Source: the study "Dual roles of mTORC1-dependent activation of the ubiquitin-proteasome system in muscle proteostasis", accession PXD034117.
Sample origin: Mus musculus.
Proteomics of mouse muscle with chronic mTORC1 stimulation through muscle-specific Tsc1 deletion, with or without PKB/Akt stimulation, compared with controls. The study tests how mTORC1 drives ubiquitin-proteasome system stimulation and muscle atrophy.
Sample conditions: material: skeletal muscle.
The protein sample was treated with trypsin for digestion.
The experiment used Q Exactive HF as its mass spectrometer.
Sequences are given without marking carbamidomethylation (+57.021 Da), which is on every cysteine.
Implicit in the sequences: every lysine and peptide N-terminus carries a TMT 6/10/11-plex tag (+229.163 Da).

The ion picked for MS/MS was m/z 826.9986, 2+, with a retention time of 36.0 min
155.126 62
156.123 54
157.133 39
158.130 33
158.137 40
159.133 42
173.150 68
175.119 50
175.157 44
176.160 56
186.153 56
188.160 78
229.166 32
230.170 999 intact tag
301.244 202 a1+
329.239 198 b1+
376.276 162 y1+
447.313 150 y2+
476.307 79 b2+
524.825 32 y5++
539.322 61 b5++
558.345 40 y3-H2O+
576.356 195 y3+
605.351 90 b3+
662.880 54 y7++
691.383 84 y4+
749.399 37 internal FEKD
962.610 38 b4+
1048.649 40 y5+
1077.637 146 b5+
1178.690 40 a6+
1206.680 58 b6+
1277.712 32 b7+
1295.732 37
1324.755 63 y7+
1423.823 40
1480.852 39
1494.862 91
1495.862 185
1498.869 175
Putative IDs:
1) VFEKDEAK (99%)
Mods: only the fixed ones
Molecular formula: C67[13C]12H128N13[15N]3O21
Error: +4.4 ppm
Share of listed intensity explained: 70%
Cleavages seen: 7 of 7
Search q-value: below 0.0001
Protein: Titin (Ttn, A2ASS6)
Organism: Mus musculus
Precursor neutral mass: 1651.983 Da
Stretches of unproven order: none